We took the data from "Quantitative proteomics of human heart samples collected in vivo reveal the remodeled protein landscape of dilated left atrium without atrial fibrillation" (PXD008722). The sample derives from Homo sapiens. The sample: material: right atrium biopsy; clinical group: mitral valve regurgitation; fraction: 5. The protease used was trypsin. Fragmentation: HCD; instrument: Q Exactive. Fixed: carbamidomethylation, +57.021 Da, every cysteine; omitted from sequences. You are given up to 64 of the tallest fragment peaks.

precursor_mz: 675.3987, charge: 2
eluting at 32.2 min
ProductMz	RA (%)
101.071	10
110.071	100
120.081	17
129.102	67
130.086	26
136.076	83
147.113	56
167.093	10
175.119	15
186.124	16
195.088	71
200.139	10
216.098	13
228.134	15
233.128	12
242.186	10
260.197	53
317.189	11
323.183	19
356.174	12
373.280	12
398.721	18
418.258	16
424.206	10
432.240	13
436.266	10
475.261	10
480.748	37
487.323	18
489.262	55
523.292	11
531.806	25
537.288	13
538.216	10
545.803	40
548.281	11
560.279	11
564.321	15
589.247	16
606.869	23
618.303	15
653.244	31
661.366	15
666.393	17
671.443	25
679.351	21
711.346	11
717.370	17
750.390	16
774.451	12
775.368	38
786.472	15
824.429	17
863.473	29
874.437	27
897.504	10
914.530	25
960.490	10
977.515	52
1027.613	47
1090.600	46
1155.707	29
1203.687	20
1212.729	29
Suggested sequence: HGKLQDAINILK - 99%
Elemental formula: C60H104N18O17
Precursor mass error: +0.1 ppm
Intensity explained: 70%
Bond coverage: 11 of 11
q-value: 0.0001
Precursor neutral mass: 1348.783 Da
Residues the ladder does not order: none
Assignments: imm(Q) 101.07, imm(H) 110.07, y1-H2O 129.10, y1-NH3 130.09, y1 147.11, a2 167.09, int(GK) 186.12, b2 195.09, int(IN-CO) 200.14, int(IN) 228.13, y2-H2O 242.19, y2 260.20, b3 323.18, y3 373.28, b4-H2O 418.26, b8 2+ 432.24, b4 436.27, b9-NH3 2+ 480.75, y4 487.32, b9 2+ 489.26, b10-NH3 2+ 537.29, b10 2+ 545.80, b5 564.32, y11 2+ 606.87, precursor-H2O 2+ 666.39, y6 671.44, b6 679.35, b7 750.39, y7 786.47, b8 863.47, y8-NH3 897.50, y8 914.53, b9-NH3 960.49, b9 977.52, y9 1027.61, b10 1090.60, y10 1155.71, b11 1203.69, y11 1212.73